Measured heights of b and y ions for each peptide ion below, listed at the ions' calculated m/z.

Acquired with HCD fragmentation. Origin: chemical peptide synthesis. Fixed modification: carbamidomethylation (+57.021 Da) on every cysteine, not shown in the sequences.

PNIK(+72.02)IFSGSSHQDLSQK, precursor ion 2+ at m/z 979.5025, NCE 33
<pre>
{147.113, 3} [y1]
{212.103, 100} [b2]
{325.187, 65} [b3]
{362.203, 19} [y3]
{475.287, 9} [y4]
{525.303, 78} [b4]
{590.314, 9} [y5]
{638.387, 20} [b5]
{717.355, 6} [y13++]
{718.373, 12} [y6]
{742.362, 5} [b13++]
{785.456, 6} [b6]
{855.432, 16} [y7]
{942.464, 10} [y8]
{1086.517, 24} [y10]
{1173.549, 42} [y11]
{1320.618, 73} [y12]
{1433.702, 37} [y13]
{1633.818, 10} [y14]
</pre>

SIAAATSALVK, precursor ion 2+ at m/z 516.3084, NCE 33
<pre>
{147.113, 8} [y1]
{201.123, 62} [b2]
{246.181, 8} [y2]
{272.160, 30} [b3]
{343.198, 6} [b4]
{345.213, 2} [y7++]
{359.265, 8} [y3]
{414.235, 2} [b5]
{416.250, 2} [y9++]
{430.302, 6} [y4]
{515.282, 8} [b6]
{517.334, 10} [y5]
{602.314, 1} [b7]
{618.382, 20} [y6]
{689.419, 38} [y7]
{760.456, 35} [y8]
{831.493, 100} [y9]
</pre>

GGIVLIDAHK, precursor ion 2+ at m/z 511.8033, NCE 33
<pre>
{115.050, 7} [b2]
{147.113, 3} [y1]
{228.134, 3} [b3]
{327.203, 62} [b4]
{348.706, 1} [y6++]
{440.287, 5} [b5]
{583.320, 100} [y5]
{696.404, 38} [y6]
{908.556, 2} [y8]
</pre>

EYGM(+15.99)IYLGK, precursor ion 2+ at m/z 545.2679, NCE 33
<pre>
{147.113, 26} [y1]
{204.134, 100} [y2]
{293.113, 5} [b2]
{317.218, 63} [y3]
{350.135, 3} [b3]
{480.282, 68} [y4]
{480.747, 3} [y8++]
{497.170, 1} [b4]
{593.366, 44} [y5]
{740.401, 7} [y6]
{797.423, 46} [y7]
{960.486, 3} [y8]
</pre>

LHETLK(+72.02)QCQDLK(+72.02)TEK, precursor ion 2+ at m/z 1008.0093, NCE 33
<pre>
{147.113, 42} [y1]
{251.150, 100} [b2]
{377.203, 34} [y3]
{380.193, 53} [b3]
{577.319, 40} [y4]
{805.430, 23} [y6]
</pre>

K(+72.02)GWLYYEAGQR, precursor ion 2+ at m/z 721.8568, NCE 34
<pre>
{175.119, 22} [y1]
{258.145, 41} [b2]
{303.178, 3} [y2]
{360.199, 9} [y3]
{431.236, 24} [y4]
{444.224, 75} [b3]
{542.261, 1} [b8++]
{557.308, 6} [b4]
{560.279, 18} [y5]
{723.342, 52} [y6]
{886.405, 100} [y7]
{999.489, 69} [y8]
{1083.515, 2} [b8]
{1185.569, 25} [y9]
{1242.590, 36} [y10]
</pre>